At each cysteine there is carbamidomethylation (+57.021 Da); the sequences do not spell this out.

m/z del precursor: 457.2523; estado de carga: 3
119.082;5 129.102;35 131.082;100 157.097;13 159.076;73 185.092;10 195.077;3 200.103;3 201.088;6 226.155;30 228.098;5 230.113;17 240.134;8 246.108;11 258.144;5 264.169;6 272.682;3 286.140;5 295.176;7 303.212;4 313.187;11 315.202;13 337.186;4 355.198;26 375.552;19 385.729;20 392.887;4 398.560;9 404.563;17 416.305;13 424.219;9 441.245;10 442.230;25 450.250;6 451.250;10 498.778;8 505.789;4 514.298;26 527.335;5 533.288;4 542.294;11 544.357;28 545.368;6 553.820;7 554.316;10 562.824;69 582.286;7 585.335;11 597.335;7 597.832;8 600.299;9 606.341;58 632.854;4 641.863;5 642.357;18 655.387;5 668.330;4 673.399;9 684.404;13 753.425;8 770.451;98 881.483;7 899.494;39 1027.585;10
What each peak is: y_2 (303.212) | y_4 (544.357) | y_4++ (272.682) | y_5 (673.399) | y_6 (770.451) | y_6++ (385.729) | y_7 (899.494) | y_7++ (450.250) | y_8 (1027.585) | y_8++ (514.298) | y_9++ (562.824) | y_9+++ (375.552) | y_10++ (606.341) | y_10+++ (404.563) | y_11++ (641.863) | b_2 (159.076) | b_3 (246.108) | b_6 (600.299) | y_1-H2O (129.102) | y_4-NH3 (527.335) | y_4-NH3++ (264.169) | y_5-H2O (655.387) | y_6-NH3 (753.425) | y_7-H2O (881.483) | y_7-H2O++ (441.245) | y_8-NH3++ (505.789) | y_9-H2O++ (553.820) | y_9-NH3++ (554.316) | y_10-H2O++ (597.335) | y_10-NH3++ (597.832) | y_11-H2O++ (632.854) | b_3-H2O (228.098) | b_6-H2O (582.286) | a_2 (131.082) | parent-H2O+++ (451.250) | SP-CO internal (157.097) | SP internal (185.092) | PK internal (226.155) | KE-H2O internal (240.134) | KE internal (258.144) | SPK-H2O internal (295.176) | SPK internal (313.187) | PKE-H2O internal (337.186) | PKE internal (355.198) | SPKE internal (442.230)
Candidates:
  SASPKEPEQLRK (almost certain, 99%)
Theoretical neutral mass: 1368.7361 Da | Cleavages seen: 9 of 11 | Stretches of unproven order: Q9-L10, R11-K12

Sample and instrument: Conditions of this sample: run type: standard. Ions fragmented via HCD. These are synthetic peptides, not a digest.